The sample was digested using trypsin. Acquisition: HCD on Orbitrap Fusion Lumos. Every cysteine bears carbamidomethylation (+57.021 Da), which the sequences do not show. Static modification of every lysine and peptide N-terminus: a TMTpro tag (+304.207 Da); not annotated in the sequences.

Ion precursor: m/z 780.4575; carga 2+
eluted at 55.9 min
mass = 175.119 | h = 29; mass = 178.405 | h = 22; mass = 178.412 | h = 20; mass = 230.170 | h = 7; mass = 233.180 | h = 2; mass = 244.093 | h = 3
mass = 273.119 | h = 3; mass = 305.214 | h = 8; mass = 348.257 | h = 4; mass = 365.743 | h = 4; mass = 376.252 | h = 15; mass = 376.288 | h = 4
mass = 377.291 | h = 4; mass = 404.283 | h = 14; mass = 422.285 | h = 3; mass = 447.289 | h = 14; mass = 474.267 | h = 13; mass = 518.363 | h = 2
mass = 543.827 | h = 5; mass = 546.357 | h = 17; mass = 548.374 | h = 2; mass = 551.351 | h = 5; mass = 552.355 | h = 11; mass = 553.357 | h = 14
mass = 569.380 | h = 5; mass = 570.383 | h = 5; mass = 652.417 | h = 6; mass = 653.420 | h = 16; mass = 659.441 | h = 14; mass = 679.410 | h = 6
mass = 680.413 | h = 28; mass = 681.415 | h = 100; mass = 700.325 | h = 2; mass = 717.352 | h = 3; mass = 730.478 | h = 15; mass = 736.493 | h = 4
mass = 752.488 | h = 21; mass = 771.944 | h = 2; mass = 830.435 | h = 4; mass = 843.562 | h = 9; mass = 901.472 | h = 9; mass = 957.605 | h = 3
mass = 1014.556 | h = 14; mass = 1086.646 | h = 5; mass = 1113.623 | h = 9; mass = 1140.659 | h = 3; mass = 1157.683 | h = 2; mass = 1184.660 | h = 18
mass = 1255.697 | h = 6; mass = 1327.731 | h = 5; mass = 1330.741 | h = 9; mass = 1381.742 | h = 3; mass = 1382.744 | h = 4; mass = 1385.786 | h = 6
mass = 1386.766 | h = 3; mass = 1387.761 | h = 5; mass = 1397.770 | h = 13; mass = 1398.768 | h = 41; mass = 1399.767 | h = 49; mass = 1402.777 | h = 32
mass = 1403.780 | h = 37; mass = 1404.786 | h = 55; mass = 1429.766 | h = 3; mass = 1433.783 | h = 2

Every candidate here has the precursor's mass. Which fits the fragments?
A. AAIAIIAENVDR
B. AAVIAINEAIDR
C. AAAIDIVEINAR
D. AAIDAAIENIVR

Best fit: B

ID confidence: 99%
Ion assignments: y1 (175.119) | y4 (474.267) | y6 (717.352) | y7 (830.435) | y8 (901.472) | y9 (1014.556) | y10 (1113.623) | y11 (1184.660) | b1 (376.252) | b2 (447.289) | b3 (546.357) | b4 (659.441) | b5 (730.478) | b6 (843.562) | b7 (957.605) | b8 (1086.646) | b9 (1157.683) | b11 (1385.786) | y2-NH3 (273.119) | y6-NH3 (700.325) | b9-NH3 (1140.659) | a1 (348.257) | a3 (518.363) | precursor-NH3^2 (771.944) | cleaved tag (305.214)